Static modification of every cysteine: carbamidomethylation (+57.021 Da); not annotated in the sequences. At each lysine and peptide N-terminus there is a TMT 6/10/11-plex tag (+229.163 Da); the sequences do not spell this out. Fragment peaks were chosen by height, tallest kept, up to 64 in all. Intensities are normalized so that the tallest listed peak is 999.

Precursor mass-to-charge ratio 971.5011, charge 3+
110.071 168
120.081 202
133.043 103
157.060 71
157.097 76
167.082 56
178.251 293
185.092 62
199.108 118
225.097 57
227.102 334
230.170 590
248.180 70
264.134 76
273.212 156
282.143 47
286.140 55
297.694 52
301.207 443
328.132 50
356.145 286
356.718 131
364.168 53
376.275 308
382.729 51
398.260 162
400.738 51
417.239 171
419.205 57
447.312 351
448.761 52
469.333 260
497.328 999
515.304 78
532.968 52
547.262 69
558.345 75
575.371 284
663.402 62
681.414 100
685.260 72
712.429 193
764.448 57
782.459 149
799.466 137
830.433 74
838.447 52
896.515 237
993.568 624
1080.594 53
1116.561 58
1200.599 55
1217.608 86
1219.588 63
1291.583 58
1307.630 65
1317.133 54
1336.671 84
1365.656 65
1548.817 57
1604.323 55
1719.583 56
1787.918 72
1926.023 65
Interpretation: APVPSTCSSTFPEELSPPSHQAK [99%]
Formula: C122[13C]8H204N30[15N]2O41S
Calculated mass: 2911.4792 Da
Mass error: +0.8 ppm
Intensity explained: 80%
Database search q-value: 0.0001
From protein: Nuclear mitotic apparatus protein 1 (NUMA1, Q14980)
Residues: 154-176
Species: Homo sapiens
Order not fixed by the main ion series: P4-S5, C7-S9, P12-L15
Peak labels:
497.328: b3
993.568: y7
230.170: cleaved tag
301.207: b1
447.312: y2
227.102: internal PE
376.275: y1
356.145: internal PEE
575.371: y3
469.333: a3
896.515: y6
120.081: imm. F
712.429: y4
110.071: imm. H
398.260: b2
273.212: a1
782.459: b6
799.466: y5
356.718: y4++
199.108: internal PE-CO
133.043: imm. C(cam)
681.414: b5
1217.608: b10
157.097: internal PS-CO
264.134: internal SPP-H2O
558.345: y3-NH3
547.262: internal PPSHQ
663.402: b5-H2O
185.092: internal PS
1116.561: b9
225.097: internal SH
764.448: b6-H2O
1548.817: y12
419.205: internal PPSH
167.082: internal PS-H2O
286.140: internal PST
1080.594: y8
448.761: y6++
282.143: internal SPP

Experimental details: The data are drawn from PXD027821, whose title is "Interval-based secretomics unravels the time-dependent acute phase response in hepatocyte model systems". The material is from Homo sapiens. Sample details: material: secretome (cell culture supernatant). The protease here was trypsin. Instrument for these spectra: Q Exactive.